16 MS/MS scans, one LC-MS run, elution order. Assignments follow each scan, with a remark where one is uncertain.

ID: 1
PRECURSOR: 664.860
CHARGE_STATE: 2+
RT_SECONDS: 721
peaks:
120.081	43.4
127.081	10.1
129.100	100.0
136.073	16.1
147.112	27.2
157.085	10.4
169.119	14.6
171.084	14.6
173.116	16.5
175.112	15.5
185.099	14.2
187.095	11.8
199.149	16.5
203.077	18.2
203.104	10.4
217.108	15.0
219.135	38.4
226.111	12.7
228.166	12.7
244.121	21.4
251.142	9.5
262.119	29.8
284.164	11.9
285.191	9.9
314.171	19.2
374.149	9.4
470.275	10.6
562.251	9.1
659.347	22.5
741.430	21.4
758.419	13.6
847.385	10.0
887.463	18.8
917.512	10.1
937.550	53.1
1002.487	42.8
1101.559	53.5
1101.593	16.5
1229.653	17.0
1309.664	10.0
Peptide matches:
- VKVDEVGGEALGR (confidence 0.90)
Interpreted peaks: internal-EAL at 314.171, y7 at 659.347, y8 at 758.419, y9 at 887.463, y10 at 1002.487, y11 at 1101.559, y12 at 1229.653

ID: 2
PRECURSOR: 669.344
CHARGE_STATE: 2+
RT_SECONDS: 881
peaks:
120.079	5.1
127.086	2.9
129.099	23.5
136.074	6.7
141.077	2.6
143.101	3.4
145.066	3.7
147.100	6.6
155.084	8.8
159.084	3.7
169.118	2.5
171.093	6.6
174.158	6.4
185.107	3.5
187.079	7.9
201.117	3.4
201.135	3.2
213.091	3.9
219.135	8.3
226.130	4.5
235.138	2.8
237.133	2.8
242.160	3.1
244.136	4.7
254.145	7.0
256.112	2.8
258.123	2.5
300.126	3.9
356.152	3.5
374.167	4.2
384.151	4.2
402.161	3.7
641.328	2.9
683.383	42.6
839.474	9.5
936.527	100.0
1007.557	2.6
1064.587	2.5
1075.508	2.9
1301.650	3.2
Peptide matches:
- GESGAPGVP[Oxidation]GIAGPR (confidence 0.35)
Interpreted peaks: a5 at 374.167, b5-H2O at 384.151, b5 at 402.161, y7 at 683.383, y9 at 839.474, y10 at 936.527, y11 at 1007.557, y12 at 1064.587

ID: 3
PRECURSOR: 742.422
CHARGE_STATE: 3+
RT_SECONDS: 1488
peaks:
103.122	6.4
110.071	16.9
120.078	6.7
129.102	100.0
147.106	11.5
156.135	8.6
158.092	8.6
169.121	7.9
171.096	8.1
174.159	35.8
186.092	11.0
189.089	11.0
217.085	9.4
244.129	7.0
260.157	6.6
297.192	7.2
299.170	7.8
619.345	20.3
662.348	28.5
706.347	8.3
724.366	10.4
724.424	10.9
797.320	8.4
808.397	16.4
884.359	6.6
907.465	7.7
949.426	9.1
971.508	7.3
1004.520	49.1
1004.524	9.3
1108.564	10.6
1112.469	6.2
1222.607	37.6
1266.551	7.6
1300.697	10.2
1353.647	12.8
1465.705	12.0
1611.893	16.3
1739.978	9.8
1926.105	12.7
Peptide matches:
- NAISVKPTLPAKPVGSAMISSR isolated at M+1 (confidence 0.90)
Interpreted peaks: a2 at 158.092, internal-VGS at 244.129, internal-PAK at 297.192, b3 at 299.170, y8 at 808.397, y9 at 907.465, y10 at 1004.520, y13 at 1300.697, y16 at 1611.893, y17 at 1739.978, y19 at 1926.105

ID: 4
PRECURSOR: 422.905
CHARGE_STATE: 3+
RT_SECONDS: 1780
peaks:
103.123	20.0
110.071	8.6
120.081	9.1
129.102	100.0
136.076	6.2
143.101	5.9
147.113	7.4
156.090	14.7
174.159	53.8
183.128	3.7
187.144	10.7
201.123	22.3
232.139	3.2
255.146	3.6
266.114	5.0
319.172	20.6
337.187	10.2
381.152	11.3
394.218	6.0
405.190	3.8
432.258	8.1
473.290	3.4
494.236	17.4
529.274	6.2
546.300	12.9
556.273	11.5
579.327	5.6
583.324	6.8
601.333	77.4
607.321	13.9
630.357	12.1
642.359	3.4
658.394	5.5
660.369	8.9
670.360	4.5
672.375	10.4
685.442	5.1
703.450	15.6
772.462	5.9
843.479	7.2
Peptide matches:
- DQHLIINISGR isolated at M+1 (confidence 0.99)
Interpreted peaks: immonium H at 110.071, y2 at 232.139, y3 at 319.172, b3 at 381.152, y4 at 432.258, b4 at 494.236, y5-NH3 at 529.274, y5 at 546.300, a5 at 579.327, b5 at 607.321, y6-NH3 at 642.359, y7 at 772.462

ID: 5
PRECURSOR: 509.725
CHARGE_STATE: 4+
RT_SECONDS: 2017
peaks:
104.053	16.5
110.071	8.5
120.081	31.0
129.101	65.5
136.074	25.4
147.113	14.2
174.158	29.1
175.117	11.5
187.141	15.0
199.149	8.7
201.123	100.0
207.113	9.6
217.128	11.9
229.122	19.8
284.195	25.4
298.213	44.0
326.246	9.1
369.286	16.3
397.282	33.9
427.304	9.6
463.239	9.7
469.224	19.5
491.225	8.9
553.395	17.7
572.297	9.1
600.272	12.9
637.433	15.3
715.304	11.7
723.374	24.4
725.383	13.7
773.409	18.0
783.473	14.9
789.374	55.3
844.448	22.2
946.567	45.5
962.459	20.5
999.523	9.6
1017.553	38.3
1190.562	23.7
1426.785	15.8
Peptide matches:
- PFITHHNDLDMDMYMR (confidence 0.85)
Interpreted peaks: immonium M at 104.053, immonium H at 110.071, immonium F at 120.081, immonium Y at 136.074, y1 at 175.117, y3 at 469.224, y4 at 600.272, y5 at 715.304, b8 at 962.459, b10 at 1190.562

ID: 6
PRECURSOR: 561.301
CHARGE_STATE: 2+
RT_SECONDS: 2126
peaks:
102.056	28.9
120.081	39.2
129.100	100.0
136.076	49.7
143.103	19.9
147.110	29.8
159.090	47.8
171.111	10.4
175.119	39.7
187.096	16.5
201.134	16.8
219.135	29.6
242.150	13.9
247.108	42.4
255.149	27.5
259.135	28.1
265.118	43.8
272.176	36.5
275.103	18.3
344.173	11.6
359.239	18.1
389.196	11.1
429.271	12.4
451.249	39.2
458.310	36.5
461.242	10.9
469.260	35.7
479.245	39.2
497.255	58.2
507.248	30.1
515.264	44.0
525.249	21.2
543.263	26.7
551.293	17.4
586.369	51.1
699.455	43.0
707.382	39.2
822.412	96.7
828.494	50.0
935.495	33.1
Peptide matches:
- EYELQVLAR isolated at M+1 (confidence 0.90)
Interpreted peaks: a1 at 102.056, immonium Y at 136.076, y1 at 175.119, a2 at 265.118, b2-H2O at 275.103, y3 at 359.239, y4 at 458.310, y5 at 586.369, y6 at 699.455, y7 at 828.494

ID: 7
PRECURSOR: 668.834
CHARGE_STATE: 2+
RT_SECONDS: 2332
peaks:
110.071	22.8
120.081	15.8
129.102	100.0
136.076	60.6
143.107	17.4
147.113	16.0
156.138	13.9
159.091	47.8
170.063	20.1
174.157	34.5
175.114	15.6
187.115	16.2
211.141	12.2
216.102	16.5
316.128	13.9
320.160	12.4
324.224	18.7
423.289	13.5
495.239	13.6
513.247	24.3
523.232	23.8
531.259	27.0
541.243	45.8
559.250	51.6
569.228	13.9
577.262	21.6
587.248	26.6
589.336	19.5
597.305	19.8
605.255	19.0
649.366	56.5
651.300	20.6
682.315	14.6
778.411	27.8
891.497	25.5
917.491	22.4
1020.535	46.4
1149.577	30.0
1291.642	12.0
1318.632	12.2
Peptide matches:
- WEEIEPTLYR isolated at M+1 (confidence 0.99)
Interpreted peaks: immonium Y at 136.076, immonium W at 159.091, b2 at 316.128, y5 at 649.366, y6 at 778.411, y7 at 891.497, y8 at 1020.535, y9 at 1149.577

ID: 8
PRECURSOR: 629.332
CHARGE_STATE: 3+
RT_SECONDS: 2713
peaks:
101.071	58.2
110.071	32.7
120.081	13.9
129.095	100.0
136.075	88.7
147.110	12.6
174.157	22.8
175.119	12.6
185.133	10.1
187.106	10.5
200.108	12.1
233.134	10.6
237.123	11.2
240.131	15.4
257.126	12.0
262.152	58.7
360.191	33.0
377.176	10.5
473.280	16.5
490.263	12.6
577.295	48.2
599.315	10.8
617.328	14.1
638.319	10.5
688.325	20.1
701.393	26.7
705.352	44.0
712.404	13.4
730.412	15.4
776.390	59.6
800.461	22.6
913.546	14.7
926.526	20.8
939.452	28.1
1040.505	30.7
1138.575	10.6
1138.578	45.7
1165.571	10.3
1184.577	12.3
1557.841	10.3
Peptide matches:
- EKPYVILTYAQSLDSR isolated at M+3 (confidence 0.90)
Interpreted peaks: immonium Q at 101.071, immonium Y at 136.075, y1 at 175.119, y4-NH3(2+) at 237.123, b2-H2O at 240.131, y2 at 262.152, internal-PYV at 360.191, y3 at 377.176, y4 at 490.263, y5 at 577.295, b5-H2O at 599.315, b5 at 617.328, y6-NH3 at 688.325, y6 at 705.352, b6-H2O at 712.404, b6 at 730.412, y7 at 776.390, b8-H2O at 926.526, y8 at 939.452, y9 at 1040.505

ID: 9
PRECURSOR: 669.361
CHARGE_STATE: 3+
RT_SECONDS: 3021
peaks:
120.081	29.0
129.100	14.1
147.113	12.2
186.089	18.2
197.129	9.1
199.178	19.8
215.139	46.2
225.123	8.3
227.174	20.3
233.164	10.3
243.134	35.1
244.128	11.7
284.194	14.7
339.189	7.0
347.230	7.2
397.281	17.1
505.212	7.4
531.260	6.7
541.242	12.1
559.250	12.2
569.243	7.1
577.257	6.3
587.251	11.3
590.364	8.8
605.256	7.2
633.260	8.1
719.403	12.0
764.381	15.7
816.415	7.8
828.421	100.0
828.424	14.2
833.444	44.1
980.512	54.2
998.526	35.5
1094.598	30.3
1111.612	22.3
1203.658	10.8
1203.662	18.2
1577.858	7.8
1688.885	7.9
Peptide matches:
- ANIQLN[Deamidated]FPTLKPYDEIK isolated at M+1 (confidence 0.30)
- ANIQLNFPTLKPYDEIK isolated at M+2 (confidence 0.15)
- ANIQ[Deamidated]LNFPTLKPYDEIK isolated at M+1 (confidence 0.15)
- AN[Deamidated]IQLNFPTLKPYDEIK isolated at M+1 (confidence 0.10)
Interpreted peaks under the best match: immonium F at 120.081, y1 at 147.113, b2 at 186.089, y4-NH3(2+) at 244.128, y6 at 764.381, y10 at 1203.662, y14-H2O at 1688.885

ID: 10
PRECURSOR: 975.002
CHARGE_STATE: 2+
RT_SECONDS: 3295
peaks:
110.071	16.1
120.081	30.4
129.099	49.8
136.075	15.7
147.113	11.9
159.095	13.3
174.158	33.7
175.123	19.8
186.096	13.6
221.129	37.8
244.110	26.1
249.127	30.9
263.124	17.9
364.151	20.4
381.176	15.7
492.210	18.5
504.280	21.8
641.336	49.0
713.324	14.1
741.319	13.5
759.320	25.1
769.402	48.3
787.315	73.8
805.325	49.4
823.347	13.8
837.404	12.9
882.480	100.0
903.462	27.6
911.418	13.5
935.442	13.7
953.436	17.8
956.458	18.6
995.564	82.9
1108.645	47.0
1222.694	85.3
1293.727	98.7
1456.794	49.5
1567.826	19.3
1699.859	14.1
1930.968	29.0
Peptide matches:
- TFDQYANLILQHTVER isolated at M+1 (confidence 0.99)
Interpreted peaks: immonium H at 110.071, immonium F at 120.081, immonium Y at 136.075, a2 at 221.129, b2 at 249.127, b3 at 364.151, b4 at 492.210, y4 at 504.280, y5 at 641.336, y6 at 769.402, y7 at 882.480, b8 at 953.436, y8 at 995.564, y9 at 1108.645, y10 at 1222.694, y11 at 1293.727, y12 at 1456.794, y13-NH3 at 1567.826

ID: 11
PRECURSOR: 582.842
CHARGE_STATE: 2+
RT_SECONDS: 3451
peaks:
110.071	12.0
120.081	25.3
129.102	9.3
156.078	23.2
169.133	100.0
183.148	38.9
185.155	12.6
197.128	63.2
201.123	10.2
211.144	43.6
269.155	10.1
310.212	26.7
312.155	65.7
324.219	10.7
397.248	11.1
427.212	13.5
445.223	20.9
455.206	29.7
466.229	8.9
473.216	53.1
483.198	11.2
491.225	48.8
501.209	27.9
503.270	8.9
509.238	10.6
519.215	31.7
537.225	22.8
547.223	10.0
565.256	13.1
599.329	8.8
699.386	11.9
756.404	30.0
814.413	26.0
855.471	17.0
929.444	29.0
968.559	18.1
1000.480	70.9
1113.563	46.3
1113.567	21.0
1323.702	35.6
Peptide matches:
- LPVVVFTFSR (confidence 0.55)
Interpreted peaks: immonium F at 120.081, a2 at 183.148, b2 at 211.144, b3 at 310.212, y6 at 756.404, y7 at 855.471

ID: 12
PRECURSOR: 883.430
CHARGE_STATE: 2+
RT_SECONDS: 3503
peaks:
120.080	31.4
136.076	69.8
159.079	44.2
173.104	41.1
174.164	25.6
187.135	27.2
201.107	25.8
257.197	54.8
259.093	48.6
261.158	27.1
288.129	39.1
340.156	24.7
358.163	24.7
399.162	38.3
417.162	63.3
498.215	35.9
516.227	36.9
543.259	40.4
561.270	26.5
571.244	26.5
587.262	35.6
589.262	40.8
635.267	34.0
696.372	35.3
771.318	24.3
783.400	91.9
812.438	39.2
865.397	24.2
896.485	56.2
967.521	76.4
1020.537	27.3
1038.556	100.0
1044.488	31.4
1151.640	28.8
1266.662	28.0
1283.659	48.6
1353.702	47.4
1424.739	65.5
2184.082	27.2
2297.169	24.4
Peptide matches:
- EEKENKQSIAEESNK isolated at M+3 (confidence 0.25)
Interpreted peaks: b2 at 259.093, y2 at 261.158, b4-H2O at 498.215, b4 at 516.227

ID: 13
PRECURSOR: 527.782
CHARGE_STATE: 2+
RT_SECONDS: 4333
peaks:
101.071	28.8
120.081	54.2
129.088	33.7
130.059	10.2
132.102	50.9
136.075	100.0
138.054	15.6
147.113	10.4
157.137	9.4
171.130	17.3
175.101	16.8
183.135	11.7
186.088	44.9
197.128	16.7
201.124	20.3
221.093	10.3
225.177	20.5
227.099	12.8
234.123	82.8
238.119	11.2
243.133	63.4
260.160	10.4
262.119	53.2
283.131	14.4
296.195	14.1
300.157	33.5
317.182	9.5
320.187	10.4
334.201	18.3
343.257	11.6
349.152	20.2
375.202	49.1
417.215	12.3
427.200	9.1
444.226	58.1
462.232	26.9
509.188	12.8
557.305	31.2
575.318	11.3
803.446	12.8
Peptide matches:
- NFLSLYGQL (confidence 0.99)
Interpreted peaks: immonium Q at 101.071, immonium F at 120.081, y1 at 132.102, immonium Y at 136.075, internal-GQ at 186.088, internal-LS at 201.124, internal-YG at 221.093, a2 at 234.123, y2-NH3 at 243.133, y2 at 260.160, b2 at 262.119, y3-NH3 at 300.157, y3 at 317.182, internal-YGQ at 349.152, b3 at 375.202, b4-H2O at 444.226, b4 at 462.232, b5-H2O at 557.305, b5 at 575.318

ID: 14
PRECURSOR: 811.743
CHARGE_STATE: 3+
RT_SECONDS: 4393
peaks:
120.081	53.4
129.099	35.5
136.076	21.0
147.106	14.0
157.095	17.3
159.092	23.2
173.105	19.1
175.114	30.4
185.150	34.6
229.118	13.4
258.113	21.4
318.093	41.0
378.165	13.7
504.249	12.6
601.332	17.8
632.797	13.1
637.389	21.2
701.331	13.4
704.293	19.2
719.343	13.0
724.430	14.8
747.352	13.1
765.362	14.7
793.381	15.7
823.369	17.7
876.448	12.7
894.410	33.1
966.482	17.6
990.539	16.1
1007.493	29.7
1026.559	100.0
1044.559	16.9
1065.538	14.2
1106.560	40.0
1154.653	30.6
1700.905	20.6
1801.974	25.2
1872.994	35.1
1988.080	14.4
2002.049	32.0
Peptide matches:
- SDDLEATWNFVKPGIDQILDR isolated at M+1 (confidence 0.85)
Interpreted peaks: immonium F at 120.081, immonium W at 159.092, internal-DL at 229.118, b3 at 318.093, y9 at 1026.559, y10 at 1154.653, y14 at 1700.905, y15 at 1801.974, y16 at 1872.994, y17 at 2002.049

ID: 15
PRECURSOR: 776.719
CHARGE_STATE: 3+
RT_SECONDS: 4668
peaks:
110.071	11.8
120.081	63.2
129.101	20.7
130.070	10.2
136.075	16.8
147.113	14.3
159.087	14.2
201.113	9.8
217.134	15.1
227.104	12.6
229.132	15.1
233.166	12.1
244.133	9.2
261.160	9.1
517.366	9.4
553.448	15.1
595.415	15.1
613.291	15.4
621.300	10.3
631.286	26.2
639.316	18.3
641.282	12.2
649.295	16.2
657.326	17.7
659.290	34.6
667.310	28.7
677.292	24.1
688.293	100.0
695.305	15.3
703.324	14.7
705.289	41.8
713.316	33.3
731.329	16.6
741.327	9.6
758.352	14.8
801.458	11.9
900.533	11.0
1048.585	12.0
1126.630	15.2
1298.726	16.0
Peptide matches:
- NMLNTEYTFSPEVIVVDLDK isolated at M+1 (confidence 0.35)
- NMLN[Deamidated]TEYTFSPEVIVVDLDK (confidence 0.15)
- N[Deamidated]MLNTEYTFSPEVIVVDLDK (confidence 0.10)
Interpreted peaks under the best match: immonium F at 120.081, y1-H2O at 129.101, immonium Y at 136.075, y1 at 147.113, y2-H2O at 244.133, y7 at 801.458, y8 at 900.533, y10 at 1126.630

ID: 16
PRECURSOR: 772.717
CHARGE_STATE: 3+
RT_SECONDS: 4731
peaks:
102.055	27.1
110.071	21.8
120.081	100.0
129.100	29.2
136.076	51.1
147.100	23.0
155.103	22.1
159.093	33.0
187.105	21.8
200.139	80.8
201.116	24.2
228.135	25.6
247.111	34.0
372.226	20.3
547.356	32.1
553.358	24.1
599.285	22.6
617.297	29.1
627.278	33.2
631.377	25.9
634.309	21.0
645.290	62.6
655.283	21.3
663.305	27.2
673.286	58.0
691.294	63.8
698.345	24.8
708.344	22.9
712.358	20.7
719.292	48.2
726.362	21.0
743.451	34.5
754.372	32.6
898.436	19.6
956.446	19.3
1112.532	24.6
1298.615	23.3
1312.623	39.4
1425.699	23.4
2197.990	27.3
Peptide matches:
- NIYNGLDVLAEDVESEIQHR isolated at M+2 (confidence 0.80)
- NIYN[Deamidated]GLDVLAEDVESEIQHR isolated at M+1 (confidence 0.10)
Interpreted peaks under the best match: immonium E at 102.055, immonium H at 110.071, immonium Y at 136.076, a2 at 200.139, b2 at 228.135, y13-NH3(2+) at 754.372, y7 at 898.436, y9 at 1112.532, y11 at 1312.623, y12 at 1425.699

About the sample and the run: Proteolysis: trypsin.